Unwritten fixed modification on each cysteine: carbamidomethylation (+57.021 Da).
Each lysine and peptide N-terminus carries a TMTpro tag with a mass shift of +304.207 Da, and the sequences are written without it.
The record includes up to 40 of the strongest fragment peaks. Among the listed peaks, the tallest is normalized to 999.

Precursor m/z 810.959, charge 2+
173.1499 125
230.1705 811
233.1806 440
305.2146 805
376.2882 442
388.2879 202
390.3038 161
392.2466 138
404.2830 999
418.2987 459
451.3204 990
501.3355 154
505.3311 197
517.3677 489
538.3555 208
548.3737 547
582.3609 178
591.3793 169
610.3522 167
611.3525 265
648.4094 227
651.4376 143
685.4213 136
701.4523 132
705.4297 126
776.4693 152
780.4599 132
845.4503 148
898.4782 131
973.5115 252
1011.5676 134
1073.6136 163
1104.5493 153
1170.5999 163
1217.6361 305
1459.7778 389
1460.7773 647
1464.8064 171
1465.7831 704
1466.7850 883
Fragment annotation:
| m/z | ion |
|---|---|
| 305.2146 | intact tag |
| 376.2882 | a1 |
| 404.2830 | b1 |
| 451.3204 | y1 |
| 517.3677 | b2 |
| 538.3555 | y2 |
| 648.4094 | b3 |
| 685.4213 | y3 |
| 705.4297 | b4 |
| 776.4693 | b5 |
| 845.4503 | y4 |
| 898.4782 | y5-H2O |
| 973.5115 | y6 |
| 1104.5493 | y7 |
| 1170.5999 | b8 |
| 1217.6361 | y8 |
ID: VLMGACFSK, 99%
Calculated monoisotopic mass: 1619.9025 Da
Explained intensity: 43%
Bonds covered: 8 of 8
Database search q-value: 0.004
Precursor neutral mass: 1619.903 Da
Order taken from the database: none

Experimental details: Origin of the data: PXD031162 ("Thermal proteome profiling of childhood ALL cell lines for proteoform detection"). The sample material stems from Homo sapiens. Experimental condition: material: cells; health: childhood B cell precursor acute lymphoblastic leukemia; extract: soluble protein after heat treatment; fraction: 56. Protease used: trypsin. Fragmentation was carried out by HCD, with Q Exactive HF as the instrument.